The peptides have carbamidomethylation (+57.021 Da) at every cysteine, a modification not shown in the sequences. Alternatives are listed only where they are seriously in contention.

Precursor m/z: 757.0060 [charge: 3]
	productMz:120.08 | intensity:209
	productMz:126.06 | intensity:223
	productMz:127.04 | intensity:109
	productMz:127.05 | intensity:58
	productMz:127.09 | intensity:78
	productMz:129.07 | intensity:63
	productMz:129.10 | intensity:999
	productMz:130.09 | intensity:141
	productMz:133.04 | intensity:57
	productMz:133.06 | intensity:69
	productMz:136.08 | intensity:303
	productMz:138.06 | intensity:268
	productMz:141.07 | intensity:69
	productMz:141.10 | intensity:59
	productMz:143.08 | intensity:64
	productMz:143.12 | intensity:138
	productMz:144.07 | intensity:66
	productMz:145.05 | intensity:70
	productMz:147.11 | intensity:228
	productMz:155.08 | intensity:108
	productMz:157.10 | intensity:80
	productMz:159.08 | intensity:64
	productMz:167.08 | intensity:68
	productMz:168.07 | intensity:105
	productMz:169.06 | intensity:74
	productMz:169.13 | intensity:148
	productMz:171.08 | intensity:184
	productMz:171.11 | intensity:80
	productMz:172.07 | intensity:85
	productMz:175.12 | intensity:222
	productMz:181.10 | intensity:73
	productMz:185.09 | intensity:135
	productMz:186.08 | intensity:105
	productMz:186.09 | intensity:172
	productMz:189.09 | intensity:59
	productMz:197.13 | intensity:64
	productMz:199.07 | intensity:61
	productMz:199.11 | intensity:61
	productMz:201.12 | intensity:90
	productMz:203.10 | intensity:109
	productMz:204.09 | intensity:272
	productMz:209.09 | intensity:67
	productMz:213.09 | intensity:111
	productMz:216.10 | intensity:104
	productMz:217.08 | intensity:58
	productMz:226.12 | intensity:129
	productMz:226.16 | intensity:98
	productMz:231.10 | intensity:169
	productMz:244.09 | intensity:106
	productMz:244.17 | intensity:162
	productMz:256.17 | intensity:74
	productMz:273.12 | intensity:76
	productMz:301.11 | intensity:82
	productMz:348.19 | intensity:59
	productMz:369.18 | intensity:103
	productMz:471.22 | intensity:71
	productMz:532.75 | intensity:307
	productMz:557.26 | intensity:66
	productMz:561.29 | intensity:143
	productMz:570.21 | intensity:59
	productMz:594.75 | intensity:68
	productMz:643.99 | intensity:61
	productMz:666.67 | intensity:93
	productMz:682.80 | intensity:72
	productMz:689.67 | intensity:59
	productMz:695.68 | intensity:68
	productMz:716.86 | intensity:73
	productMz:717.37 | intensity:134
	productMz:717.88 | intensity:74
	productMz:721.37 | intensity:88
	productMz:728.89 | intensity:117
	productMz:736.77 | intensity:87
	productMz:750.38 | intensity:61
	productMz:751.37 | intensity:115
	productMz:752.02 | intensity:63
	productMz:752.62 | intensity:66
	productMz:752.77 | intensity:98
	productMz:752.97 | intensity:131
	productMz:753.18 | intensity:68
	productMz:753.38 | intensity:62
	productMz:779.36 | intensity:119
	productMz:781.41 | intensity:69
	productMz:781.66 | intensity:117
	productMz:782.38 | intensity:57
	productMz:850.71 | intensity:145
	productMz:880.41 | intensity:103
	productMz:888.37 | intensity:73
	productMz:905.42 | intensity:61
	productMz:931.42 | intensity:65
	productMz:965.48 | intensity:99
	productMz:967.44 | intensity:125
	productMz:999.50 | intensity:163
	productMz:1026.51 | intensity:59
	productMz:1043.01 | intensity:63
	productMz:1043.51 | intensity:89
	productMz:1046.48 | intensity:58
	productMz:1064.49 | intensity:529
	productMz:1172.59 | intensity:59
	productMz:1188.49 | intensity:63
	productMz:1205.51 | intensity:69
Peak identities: immonium F at 120.08, y1-H2O at 129.10, y1-NH3 at 130.09, y1 at 147.11, a2 at 203.10, b2-H2O at 213.09, b2 at 231.10, internal-GNE at 301.11, y3 at 348.19, y10²⁺ at 532.75, b5-H2O at 570.21, y13²⁺ at 682.80, y7 at 779.36, y8 at 880.41, b8-NH3 at 888.37, y17²⁺ at 905.42, y9 at 967.44, y10-H2O at 1046.48, y10 at 1064.49, b11-NH3 at 1188.49, b11 at 1205.51
Sequences that fit: {"ETDNQFGIGNEPSTSNTESNK": "fairly confident, 90%"}
Modifications: none; Chemical formula: C91H141N27O41; Calculated monoisotopic mass: 2267.9778 Da; Mass error: +8.1 ppm; Explained intensity: 32%; Neutral mass: 2267.996 Da; Order not fixed by the main ion series: E1-T2, D3-N4, Q5-I8, G9-E11, S15-E18, S19-N20

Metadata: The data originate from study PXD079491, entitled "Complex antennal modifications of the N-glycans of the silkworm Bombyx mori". Sample species: Bombyx mori. The digest was prepared with trypsin. Instrument: Q Exactive HF; fragmentation: HCD.